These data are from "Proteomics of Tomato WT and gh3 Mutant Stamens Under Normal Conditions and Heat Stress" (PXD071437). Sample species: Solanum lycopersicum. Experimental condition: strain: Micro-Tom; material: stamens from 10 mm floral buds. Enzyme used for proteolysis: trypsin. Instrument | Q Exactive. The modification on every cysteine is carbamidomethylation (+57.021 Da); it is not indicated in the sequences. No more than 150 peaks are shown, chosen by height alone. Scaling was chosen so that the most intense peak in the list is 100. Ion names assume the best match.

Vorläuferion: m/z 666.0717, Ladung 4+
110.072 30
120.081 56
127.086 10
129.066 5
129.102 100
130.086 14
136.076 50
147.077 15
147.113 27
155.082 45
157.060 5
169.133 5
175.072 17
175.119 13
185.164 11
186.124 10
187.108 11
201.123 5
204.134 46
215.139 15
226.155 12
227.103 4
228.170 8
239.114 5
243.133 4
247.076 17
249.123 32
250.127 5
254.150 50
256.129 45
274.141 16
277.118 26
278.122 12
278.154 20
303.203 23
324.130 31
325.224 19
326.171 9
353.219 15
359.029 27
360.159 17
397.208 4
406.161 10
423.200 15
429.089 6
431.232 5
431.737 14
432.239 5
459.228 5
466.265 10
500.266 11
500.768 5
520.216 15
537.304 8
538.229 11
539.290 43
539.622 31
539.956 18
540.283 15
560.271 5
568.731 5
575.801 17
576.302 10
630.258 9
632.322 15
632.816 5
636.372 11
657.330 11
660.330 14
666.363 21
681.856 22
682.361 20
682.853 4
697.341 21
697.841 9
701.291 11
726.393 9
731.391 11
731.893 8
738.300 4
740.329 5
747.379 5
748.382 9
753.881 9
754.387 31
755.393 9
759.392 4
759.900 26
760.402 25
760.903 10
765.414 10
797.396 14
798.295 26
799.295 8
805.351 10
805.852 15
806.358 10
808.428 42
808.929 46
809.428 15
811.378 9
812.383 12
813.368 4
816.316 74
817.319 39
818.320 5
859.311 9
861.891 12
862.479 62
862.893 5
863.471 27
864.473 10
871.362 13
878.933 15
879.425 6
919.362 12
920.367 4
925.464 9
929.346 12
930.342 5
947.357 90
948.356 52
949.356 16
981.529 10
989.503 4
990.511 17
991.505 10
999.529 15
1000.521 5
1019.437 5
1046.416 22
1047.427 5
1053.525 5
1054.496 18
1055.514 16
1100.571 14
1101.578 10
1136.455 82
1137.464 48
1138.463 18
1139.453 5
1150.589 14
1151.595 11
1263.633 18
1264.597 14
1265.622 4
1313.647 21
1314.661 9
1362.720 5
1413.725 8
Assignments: 147.113: y1 +K, 204.134: y2 +G, 303.203: y3 +V, 466.265: y4 +Y, 537.304: y5 +A, 636.372: y6 +V, 765.414: y7 +E, 431.737: y8++ +P, 999.529: y9 +H, 500.266: y9++, 1100.571: y10 +T, 1263.633: y11 +Y, 632.322: y11++, 681.856: y12++ +V, 731.391: y13++ +V, 759.900: y14++ +G, 808.428: y15++ +P, 539.290: y15+++, 324.130: b3 +EGH, 423.200: b4 +V, 538.229: b5 +D, 701.291: b6 +Y, 816.316: b7 +D, 947.357: b8 +M, 1046.416: b9 +V, 129.102: y1-H2O, 130.086: y1-NH3, 186.124: y2-H2O, 187.108: y2-NH3, 748.382: y7-NH3, 1053.525: y19-H2O++, 520.216: b5-H2O, 929.346: b8-H2O, 919.362: a8, 127.086: int PG-CO, 155.082: int PG, 227.103: int PE, 239.114: int TH, 247.076: int DM, 254.150: int VPG, 326.171: int PEV, 353.219: int VPGV, 397.208: int PEVA, 560.271: int PEVAY, 110.072: imm(H), 136.076: imm(Y), 432.239: y8++ iso1, 500.768: y9++ iso1, 539.622: y15+++ iso1, 539.956: y15+++ iso2, 682.361: y12++ iso1, 731.893: y13++ iso1, 760.402: y14++ iso1, 760.903: y14++ iso2, 808.929: y15++ iso1, 809.428: y15++ iso2, 817.319: b7 iso1, 818.320: b7 iso2, 920.367: a8 iso1, 930.342: b8-H2O iso1, 948.356: b8 iso1, 949.356: b8 iso2, 1047.427: b9 iso1, 1101.578: y10 iso1
Best match: EGHVDYDMVPGVVYTHPEVAYVGK
Match probability: 0.99
Monoisotopic mass: 2660.2581 Da
Precursor mass error: -0.1 ppm
Matched intensity: 53%
Bond coverage: 21 of 23
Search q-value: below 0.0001
Protein: Dihydrolipoyl dehydrogenase (LOC101245444, A0A3Q7JEN8)
Location: 377-400
Protein's organism: Solanum lycopersicum
Precursor neutral mass: 2660.258 Da
Order taken from the database: E1-H3